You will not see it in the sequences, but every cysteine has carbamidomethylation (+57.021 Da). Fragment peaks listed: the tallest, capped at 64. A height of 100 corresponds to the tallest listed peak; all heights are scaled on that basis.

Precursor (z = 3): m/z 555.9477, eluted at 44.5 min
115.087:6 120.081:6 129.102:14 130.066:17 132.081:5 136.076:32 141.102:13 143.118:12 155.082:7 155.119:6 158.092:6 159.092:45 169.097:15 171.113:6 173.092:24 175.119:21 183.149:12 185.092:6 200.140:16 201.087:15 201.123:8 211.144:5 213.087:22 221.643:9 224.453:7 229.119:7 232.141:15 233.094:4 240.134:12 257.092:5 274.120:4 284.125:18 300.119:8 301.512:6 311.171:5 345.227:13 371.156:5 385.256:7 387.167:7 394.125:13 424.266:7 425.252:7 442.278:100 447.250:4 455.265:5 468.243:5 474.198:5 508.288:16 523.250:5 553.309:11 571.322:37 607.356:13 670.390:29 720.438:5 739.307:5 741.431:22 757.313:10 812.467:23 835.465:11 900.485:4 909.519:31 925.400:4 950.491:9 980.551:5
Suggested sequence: AEWSPDAPAAVEPIGR
Reliability: 99%
Theoretical neutral mass: 1664.8158 Da; Mass error: +3.3 ppm; Explained intensity: 75%; Cleavages seen: 13 of 15; Precursor neutral mass: 1664.821 Da
Peak annotations: 141.102 = AP-CO internal, 143.118 = AV-CO internal, 158.092 = y1-NH3, 159.092 = W immonium, 169.097 = AP internal, 171.113 = AV internal, 173.092 = a2, 175.119 = y1, 183.149 = PI-CO internal, 185.092 = SP internal, 201.087 = b2, 201.123 = VE-CO internal, 211.144 = PI internal, 213.087 = PD internal, 221.643 = y4²⁺, 229.119 = VE internal, 232.141 = y2, 240.134 = APA internal, 274.120 = WS internal, 284.125 = PDA internal, 300.119 = SPD internal, 311.171 = APAA internal, 345.227 = y3, 371.156 = SPDA internal, 387.167 = b3, 424.266 = y4-H2O, 425.252 = y4-NH3, 442.278 = y4, 455.265 = y9²⁺, 468.243 = PAAVE internal, 474.198 = b4, 523.250 = PDAPAA internal, 553.309 = y5-H2O, 571.322 = y5, 670.390 = y6, 739.307 = b7-H2O, 741.431 = y7, 757.313 = b7, 812.467 = y8, 909.519 = y9, 925.400 = b9, 980.551 = y10

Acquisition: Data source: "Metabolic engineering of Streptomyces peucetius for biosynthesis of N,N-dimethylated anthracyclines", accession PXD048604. The sample was sourced from Streptomyces peucetius subsp. caesius. The protein sample was treated with trypsin for digestion. The peptide ions were fragmented by HCD; the mass spectrometer was Q Exactive HF.